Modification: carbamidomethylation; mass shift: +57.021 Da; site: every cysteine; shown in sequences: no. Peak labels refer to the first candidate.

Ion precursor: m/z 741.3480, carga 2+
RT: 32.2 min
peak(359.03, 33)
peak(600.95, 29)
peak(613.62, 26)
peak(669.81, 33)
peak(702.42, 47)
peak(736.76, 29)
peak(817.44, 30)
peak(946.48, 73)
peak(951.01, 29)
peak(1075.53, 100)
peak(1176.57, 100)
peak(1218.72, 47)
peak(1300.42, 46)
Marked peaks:
702.42  y6
817.44  y7
946.48  y8
1075.53  y9
1176.57  y10
Best candidate: ASM[+15.9949]TEEDLTELAR
Chance of being right: 90%
Could also be: none in contention
Mods: oxidation on M3 | Formula: C59H100N16O26S | Mass error: +6.7 ppm | Matched intensity: 56% | Bond coverage: 5 of 12 | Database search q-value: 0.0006

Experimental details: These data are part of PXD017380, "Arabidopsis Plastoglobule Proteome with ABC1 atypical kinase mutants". Species: Arabidopsis thaliana. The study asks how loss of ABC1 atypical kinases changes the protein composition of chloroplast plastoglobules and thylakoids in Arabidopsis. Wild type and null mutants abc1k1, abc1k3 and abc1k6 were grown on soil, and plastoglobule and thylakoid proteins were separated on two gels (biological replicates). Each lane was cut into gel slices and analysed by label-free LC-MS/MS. Sample conditions: strain: Col-0; time: 2.5 weeks growth; medium: soil, 16 hour photoperiod. Protease: trypsin. What were the spectra measured on? Q Exactive.